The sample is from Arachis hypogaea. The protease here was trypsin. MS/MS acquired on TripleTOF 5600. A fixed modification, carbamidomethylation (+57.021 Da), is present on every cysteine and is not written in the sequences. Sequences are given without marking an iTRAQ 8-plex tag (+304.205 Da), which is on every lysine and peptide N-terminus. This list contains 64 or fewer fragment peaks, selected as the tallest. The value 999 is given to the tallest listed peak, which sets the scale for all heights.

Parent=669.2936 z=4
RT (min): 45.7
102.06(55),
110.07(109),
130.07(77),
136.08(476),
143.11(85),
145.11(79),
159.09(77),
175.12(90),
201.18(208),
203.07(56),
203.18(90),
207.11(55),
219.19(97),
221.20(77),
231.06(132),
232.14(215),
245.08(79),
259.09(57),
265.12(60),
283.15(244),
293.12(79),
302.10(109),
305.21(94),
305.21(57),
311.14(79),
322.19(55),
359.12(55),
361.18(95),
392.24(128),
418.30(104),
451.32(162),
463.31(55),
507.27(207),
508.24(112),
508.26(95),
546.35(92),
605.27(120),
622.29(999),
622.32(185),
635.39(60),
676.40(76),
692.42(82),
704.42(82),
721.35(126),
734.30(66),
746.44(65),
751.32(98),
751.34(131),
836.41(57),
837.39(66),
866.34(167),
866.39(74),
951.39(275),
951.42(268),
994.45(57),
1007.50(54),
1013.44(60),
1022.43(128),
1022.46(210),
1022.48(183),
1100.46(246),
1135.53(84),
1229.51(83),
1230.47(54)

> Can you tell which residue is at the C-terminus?
Arginine [R].

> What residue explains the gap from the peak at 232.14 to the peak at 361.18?
That is a gap of 129.04, so it matches glutamate (E) (residue mass 129.04).

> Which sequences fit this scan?
SDDVDDAIFYESFDENFEGR [99%]

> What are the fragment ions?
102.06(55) ?,
110.07(109) ?,
130.07(77) ?,
136.08(476) immonium Y,
143.11(85) ?,
145.11(79) ?,
159.09(77) ?,
175.12(90) ?,
201.18(208) ?,
203.07(56) ?,
203.18(90) ?,
207.11(55) ?,
219.19(97) ?,
221.20(77) ?,
231.06(132) int(DD),
232.14(215) y(2),
245.08(79) int(DE),
259.09(57) ?,
265.12(60) int(YE-CO),
283.15(244) ?,
293.12(79) int(YE),
302.10(109) int(DDA),
305.21(94) ?,
305.21(57) whole tag,
311.14(79) int(FY),
322.19(55) ?,
359.12(55) int(DEN),
361.18(95) y(3),
392.24(128) b(1),
418.30(104) ?,
451.32(162) ?,
463.31(55) ?,
507.27(207) b(2),
508.24(112) ?,
508.26(95) y(4),
546.35(92) ?,
605.27(120) y(5)-NH3,
622.29(999) b(3),
622.32(185) ?,
635.39(60) ?,
676.40(76) ?,
692.42(82) ?,
704.42(82) ?,
721.35(126) ?,
734.30(66) y(6)-NH3,
746.44(65) ?,
751.32(98) ?,
751.34(131) y(6),
836.41(57) b(5),
837.39(66) ?,
866.34(167) ?,
866.39(74) ?,
951.39(275) ?,
951.42(268) b(6),
994.45(57) ?,
1007.50(54) ?,
1013.44(60) y(8),
1022.43(128) ?,
1022.46(210) b(7),
1022.48(183) ?,
1100.46(246) y(9),
1135.53(84) b(8),
1229.51(83) y(10),
1230.47(54) ?

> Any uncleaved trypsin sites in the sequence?
The peptide contains none.

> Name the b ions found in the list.
b1, b2, b3, b5, b6, b7 and b8.

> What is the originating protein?
Calnexin homolog (Ahy_A03g012339, A0A445DT61), residues 29 to 48 (shared; other genes: 1).